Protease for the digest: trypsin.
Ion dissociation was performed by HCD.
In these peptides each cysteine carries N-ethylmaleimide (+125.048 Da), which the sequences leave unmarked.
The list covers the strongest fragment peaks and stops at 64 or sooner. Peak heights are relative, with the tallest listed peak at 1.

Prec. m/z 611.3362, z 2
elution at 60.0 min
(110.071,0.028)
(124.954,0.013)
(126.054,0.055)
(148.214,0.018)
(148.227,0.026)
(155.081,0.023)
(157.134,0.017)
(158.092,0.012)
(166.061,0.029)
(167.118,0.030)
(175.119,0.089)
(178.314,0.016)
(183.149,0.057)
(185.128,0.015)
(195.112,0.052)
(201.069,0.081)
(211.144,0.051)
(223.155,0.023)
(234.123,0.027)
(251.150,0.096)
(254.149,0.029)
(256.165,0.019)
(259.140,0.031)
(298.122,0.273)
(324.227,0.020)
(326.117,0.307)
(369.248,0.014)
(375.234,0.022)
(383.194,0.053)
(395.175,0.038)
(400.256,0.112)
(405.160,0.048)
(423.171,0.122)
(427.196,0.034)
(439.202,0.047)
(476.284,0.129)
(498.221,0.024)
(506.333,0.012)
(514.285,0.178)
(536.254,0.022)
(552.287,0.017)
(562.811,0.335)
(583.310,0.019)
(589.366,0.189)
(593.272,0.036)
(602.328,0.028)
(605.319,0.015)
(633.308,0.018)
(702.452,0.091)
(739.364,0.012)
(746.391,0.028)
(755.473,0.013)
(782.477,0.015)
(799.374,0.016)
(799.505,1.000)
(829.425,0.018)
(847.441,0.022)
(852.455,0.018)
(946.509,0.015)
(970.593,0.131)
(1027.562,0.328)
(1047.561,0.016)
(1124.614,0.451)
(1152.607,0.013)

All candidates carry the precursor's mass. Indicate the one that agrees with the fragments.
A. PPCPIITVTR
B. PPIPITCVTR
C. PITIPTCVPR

The answer is PPCPIITVTR, option A. Ion matches (b and y): 18 for A, 10 for B and 5 for C.

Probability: 0.99
Assigned peaks:
158.09,y1-NH3
167.12,a2
175.12,y1
183.15,int. PI-CO
195.11,b2
211.14,int. PI
259.14,y2-NH3
298.12,int. PC-CO
324.23,int. PII
326.12,int. PC
375.23,y3
395.18,a3
400.26,y7++
405.16,b3-H2O
423.17,b3
439.20,int. CPI
476.28,y4
514.29,y8++
536.25,int. PCPI
552.29,int. CPII
562.81,y9++
589.37,y5
602.33,p-H2O++
633.31,b5
702.45,y6
746.39,b6
782.48,y7-NH3
799.51,y7
829.43,b7-H2O
847.44,b7
946.51,b8
1027.56,y8
1047.56,b9
1124.61,y9